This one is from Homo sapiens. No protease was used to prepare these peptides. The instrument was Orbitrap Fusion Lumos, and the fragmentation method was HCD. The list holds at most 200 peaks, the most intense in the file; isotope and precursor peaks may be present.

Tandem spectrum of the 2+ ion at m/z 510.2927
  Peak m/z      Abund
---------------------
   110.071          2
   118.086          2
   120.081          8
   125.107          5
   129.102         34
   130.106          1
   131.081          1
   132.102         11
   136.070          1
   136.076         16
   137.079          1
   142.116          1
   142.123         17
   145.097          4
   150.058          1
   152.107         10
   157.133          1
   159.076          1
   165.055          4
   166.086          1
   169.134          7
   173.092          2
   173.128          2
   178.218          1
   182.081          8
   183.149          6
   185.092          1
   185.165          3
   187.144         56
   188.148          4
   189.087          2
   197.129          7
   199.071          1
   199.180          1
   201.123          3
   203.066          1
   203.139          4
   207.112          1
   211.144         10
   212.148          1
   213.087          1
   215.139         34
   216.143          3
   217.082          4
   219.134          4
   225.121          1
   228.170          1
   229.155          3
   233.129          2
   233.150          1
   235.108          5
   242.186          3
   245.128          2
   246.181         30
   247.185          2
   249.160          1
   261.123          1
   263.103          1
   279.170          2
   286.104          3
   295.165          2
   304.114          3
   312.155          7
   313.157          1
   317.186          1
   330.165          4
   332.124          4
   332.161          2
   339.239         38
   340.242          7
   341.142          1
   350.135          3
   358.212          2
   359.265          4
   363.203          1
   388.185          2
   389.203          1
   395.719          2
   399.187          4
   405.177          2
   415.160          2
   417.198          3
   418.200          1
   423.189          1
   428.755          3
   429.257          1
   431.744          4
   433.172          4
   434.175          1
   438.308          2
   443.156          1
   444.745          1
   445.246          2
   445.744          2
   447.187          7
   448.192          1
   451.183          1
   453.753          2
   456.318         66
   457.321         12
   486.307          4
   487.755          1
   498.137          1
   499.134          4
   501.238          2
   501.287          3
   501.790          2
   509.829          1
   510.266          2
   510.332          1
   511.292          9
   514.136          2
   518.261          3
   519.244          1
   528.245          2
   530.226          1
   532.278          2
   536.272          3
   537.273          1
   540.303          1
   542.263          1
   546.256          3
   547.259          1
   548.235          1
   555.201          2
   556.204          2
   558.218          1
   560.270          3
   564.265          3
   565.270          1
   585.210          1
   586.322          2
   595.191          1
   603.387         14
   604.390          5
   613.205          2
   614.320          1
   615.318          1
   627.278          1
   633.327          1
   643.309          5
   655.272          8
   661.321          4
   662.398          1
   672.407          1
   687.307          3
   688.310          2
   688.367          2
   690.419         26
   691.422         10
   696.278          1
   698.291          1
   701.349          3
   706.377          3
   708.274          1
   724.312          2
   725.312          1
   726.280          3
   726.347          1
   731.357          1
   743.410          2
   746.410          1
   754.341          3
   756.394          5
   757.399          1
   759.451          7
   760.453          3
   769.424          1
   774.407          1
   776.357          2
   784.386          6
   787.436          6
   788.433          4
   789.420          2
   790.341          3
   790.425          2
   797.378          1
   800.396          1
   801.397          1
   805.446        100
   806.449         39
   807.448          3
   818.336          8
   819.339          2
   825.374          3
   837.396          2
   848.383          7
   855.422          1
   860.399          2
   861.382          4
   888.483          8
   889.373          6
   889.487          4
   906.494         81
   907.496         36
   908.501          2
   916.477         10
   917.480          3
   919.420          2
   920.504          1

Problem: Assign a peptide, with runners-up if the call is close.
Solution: LTDSFPLKV (99%)

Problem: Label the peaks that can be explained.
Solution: y7 (805.446), y8 (906.494), y4 (456.318), a2 (187.144), y7 isotope (806.449), int. PLK (339.239), y8 isotope (907.496), b2 (215.139), y2 (246.181), y6 (690.419), y5 (603.387), y4 isotope (457.321), int. PL (211.144), y6 isotope (691.422), immonium F (120.081), y8-H2O (888.483), b3-H2O (312.155), int. DSFP (447.187), int. PLK isotope (340.242), b2-H2O (197.129), int. PL-CO (183.149), y7-H2O (787.436), b6-H2O (643.309), int. SF (235.108), y5 isotope (604.390), b7-H2O (756.394), y8-H2O isotope (889.487), y3 (359.265), b4-H2O (399.187), a2 isotope (188.148), b3 (330.165), int. DSF-H2O (332.124), int. TD (217.082), b6 (661.321), y7-H2O isotope (788.433), int. FPLK (486.307), int. TDS-H2O (286.104), b4 (417.198), p-H2O^2+ (501.287), y2-NH3 (229.155), int. TDS (304.114), y7 2nd isotope (807.448), int. LK (242.186), b5 (564.265), int. DSF (350.135), b2 isotope (216.143), b5-H2O (546.256), a5 (536.272), y8 2nd isotope (908.501), y2 isotope (247.185), y1 (118.086), y4-H2O (438.308), int. SFPL (445.246), int. FP (245.128), int. SFP (332.161), y8^2+ (453.753), int. FPL (358.212), int. TD-CO (189.087), p-H2O^2+ isotope (501.790), y6-H2O (672.407), int. TDSF (451.183), a6 (633.327), b7-H2O isotope (757.399), a7 (746.410), int. SF-CO (207.112), int. PL isotope (212.148), int. DS (203.066), int. DSFP isotope (448.192), y8-H2O^2+ (444.745), b7 (774.407), b4 isotope (418.200), y2-H2O (228.170), b3-H2O isotope (313.157), b5-H2O isotope (547.259), int. TD-H2O (199.071), a4 (389.203), b5 isotope (565.270), a5 isotope (537.273)